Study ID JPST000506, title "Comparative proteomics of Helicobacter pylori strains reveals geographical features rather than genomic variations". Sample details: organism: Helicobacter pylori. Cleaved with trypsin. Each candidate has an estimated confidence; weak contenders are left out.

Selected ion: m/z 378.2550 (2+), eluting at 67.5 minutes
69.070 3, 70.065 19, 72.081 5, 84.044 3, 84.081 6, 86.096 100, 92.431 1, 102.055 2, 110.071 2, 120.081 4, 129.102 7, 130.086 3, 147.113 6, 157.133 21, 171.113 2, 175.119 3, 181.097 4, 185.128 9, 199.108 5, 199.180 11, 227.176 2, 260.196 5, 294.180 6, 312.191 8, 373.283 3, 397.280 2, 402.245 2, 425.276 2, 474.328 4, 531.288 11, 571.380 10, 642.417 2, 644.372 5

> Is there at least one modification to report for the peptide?
None to report.

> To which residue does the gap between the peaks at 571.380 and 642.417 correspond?
Gap of 71.037 observed, consistent with residue mass 71.037 for alanine (A).

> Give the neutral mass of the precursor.
First m/z − 1.00728, then × 2: 754.495 Da.

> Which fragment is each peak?
ion	m/z
y_1 +K	147.11
y_2 +L	260.20
y_3 +I	373.28
y_4 +T	474.33
y_5 +P	571.38
y_6 +A	642.42
b_2 +IA	185.13
y_1-18	129.10
y_1-17	130.09
a_2	157.13
int(PT-28)	171.11
int(PT-18)	181.10
int(PT)	199.11
int(IL-28)	199.18
int(IL)	227.18
int(PTI-18)	294.18
int(PTI)	312.19
int(PTIL)	425.28
imm P	70.07
imm K-17	84.08
imm L/I	86.10

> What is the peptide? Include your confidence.
IAPTILK
Assignment confidence: high
Other contenders: n/a

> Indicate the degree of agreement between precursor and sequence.
m/z (calc) = 378.2549; error = +0.2 ppm.

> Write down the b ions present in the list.
b2.